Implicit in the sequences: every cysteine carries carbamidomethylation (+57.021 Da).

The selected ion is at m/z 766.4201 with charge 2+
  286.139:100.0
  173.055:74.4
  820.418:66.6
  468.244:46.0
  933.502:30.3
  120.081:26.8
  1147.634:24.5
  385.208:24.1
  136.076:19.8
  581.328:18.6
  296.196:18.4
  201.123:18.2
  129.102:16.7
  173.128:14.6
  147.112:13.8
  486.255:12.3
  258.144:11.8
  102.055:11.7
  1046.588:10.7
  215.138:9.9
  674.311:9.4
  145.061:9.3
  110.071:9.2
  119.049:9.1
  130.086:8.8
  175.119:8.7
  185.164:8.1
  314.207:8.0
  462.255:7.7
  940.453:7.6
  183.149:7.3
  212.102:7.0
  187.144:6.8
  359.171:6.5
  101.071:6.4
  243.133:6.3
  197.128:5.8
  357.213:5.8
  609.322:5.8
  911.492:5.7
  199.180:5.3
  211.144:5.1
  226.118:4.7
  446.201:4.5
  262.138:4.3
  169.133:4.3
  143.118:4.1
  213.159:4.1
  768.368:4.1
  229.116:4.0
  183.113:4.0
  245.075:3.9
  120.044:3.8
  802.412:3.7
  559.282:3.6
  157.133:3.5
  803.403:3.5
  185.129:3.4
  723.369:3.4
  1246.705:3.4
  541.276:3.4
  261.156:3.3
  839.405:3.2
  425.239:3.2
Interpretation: (+43.01)-ELVTIIPNFSLDK (confidence 99%)
Modifications: carbamylation on the N-terminus; Molecular formula: C70H114N16O22; Mass error: -2.4 ppm; Share of listed intensity explained: 84%; Bonds covered: 11 of 12; Organism: Homo sapiens; Residues the ladder does not order: S10-L11
Fragment annotation:
  286.139:100.0 b2
  173.055:74.4 b1
  820.418:66.6 y7
  468.244:46.0 b4-H2O
  933.502:30.3 y8
  120.081:26.8 imm. F
  1147.634:24.5 y10
  385.208:24.1 b3
  136.076:19.8 none
  581.328:18.6 b5-H2O
  296.196:18.4 int(LVT-H2O)
  201.123:18.2 int(VT)
  129.102:16.7 y1-H2O
  173.128:14.6 int(VT-CO)
  147.112:13.8 y1
  486.255:12.3 b4
  258.144:11.8 a2
  102.055:11.7 imm. E
  1046.588:10.7 y9
  215.138:9.9 int(TI)
  674.311:9.4 int(PNFSLD)
  145.061:9.3 a1
  110.071:9.2 none
  119.049:9.1 none
  130.086:8.8 y1-NH3
  175.119:8.7 none
  185.164:8.1 int(LV-CO)
  314.207:8.0 int(LVT)
  462.255:7.7 y4
  940.453:7.6 none
  183.149:7.3 int(IP-CO)
  212.102:7.0 int(PN)
  187.144:6.8 int(TI-CO)
  359.171:6.5 int(PNF)
  101.071:6.4 none
  243.133:6.3 none
  197.128:5.8 int(TI-H2O)
  357.213:5.8 a3
  609.322:5.8 y5
  911.492:5.7 none
  199.180:5.3 none
  211.144:5.1 int(IP)
  226.118:4.7 none
  446.201:4.5 int(PNFS)
  262.138:4.3 y2
  169.133:4.3 none
  143.118:4.1 none
  213.159:4.1 int(LV)
  768.368:4.1 none
  229.116:4.0 int(LD)
  183.113:4.0 int(VT-H2O)
  245.075:3.9 none
  120.044:3.8 none
  802.412:3.7 y7-H2O
  559.282:3.6 int(PNFSL)
  157.133:3.5 none
  803.403:3.5 none
  185.129:3.4 none
  723.369:3.4 y6
  1246.705:3.4 y11
  541.276:3.4 none
  261.156:3.3 none
  839.405:3.2 none
  425.239:3.2 none

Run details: Material from Homo sapiens was analysed. The proteins underwent trypsin digestion. These are HCD spectra.